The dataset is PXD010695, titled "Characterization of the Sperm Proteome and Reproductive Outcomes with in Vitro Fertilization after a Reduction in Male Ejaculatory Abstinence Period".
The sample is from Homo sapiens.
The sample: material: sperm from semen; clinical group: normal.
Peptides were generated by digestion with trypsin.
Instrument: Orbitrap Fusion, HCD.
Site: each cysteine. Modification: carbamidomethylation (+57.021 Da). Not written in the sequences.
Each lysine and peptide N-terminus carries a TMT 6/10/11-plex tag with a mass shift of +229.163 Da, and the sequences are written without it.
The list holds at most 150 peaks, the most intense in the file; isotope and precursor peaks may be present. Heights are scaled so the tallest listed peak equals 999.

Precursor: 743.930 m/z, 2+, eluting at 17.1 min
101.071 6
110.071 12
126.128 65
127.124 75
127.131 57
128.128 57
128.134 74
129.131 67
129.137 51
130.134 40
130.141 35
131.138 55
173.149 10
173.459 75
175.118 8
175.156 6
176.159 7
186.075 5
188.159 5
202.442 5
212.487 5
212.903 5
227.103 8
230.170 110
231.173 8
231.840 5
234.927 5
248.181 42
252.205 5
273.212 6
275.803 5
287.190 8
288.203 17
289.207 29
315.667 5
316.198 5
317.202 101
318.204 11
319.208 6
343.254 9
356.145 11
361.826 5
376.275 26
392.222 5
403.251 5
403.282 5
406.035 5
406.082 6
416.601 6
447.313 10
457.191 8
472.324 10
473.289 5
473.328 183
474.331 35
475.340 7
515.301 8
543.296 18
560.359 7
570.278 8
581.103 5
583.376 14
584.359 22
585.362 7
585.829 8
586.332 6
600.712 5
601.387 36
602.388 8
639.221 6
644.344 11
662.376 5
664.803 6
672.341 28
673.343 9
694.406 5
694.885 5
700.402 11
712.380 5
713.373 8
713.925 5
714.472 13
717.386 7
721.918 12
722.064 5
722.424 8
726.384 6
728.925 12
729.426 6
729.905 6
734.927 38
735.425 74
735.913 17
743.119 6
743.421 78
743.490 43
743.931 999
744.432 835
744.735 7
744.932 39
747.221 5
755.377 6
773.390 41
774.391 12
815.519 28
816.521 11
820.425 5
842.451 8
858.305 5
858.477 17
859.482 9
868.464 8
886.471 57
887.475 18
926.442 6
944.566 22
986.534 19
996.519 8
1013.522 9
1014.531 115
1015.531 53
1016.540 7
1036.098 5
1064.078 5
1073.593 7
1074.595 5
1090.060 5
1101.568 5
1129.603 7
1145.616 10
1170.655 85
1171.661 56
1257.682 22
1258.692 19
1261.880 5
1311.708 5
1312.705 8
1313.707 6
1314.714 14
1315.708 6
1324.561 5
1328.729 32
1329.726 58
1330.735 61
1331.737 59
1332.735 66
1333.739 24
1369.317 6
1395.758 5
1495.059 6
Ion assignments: 376.275 y1+ | 473.328 y2+ | 601.387 y3+ | 714.472 y4+ | 815.519 y5+ | 944.566 y6+ | 1073.593 y7+ | 1170.655 y8+ | 585.829 y8++ | 317.202 b1+ | 543.296 b3+ | 672.341 b4+ | 773.390 b5+ | 886.471 b6+ | 1014.531 b7+ | 583.376 y3-H2O+ | 584.359 y3-NH3+ | 755.377 b5-H2O+ | 868.464 b6-H2O+ | 996.519 b7-H2O+ | 289.207 a1+ | 515.301 a3+ | 644.344 a4+ | 858.477 a6+ | 986.534 a7+ | 734.927 prec-H2O++ | 735.425 prec-NH3++ | 743.931 prec++ | 227.103 internal PE | 356.145 internal PEE | 457.191 internal PEET | 570.278 internal PEETI | 101.071 imm Q | 230.170 tag ion | 126.128 reporter | 127.124 reporter | 127.131 reporter | 128.128 reporter | 128.134 reporter | 129.131 reporter | 129.137 reporter | 130.134 reporter | 130.141 reporter | 131.138 reporter | 231.173 tag ion iso1 | 318.204 b1+ iso1 | 474.331 y2+ iso1 | 585.362 y3-NH3+ iso1 | 586.332 y8++ iso1 | 602.388 y3+ iso1 | 673.343 b4+ iso1 | 744.432 prec++ iso1 | 744.932 prec++ iso2 | 774.391 b5+ iso1 | 816.521 y5+ iso1 | 859.482 a6+ iso1 | 887.475 b6+ iso1 | 1015.531 b7+ iso1 | 1016.540 b7+ iso2 | 1074.595 y7+ iso1 | 1171.661 y8+ iso1
Interpretation: SPEETIQPK
Estimated confidence: very strong, 99%
Modified residues: only the fixed ones
Monoisotopic mass: 1485.8445 Da
Intensity explained: 78%
Protein match: Thioredoxin domain-containing protein 2 (TXNDC2, Q86VQ3)
Neutral mass: 1485.845 Da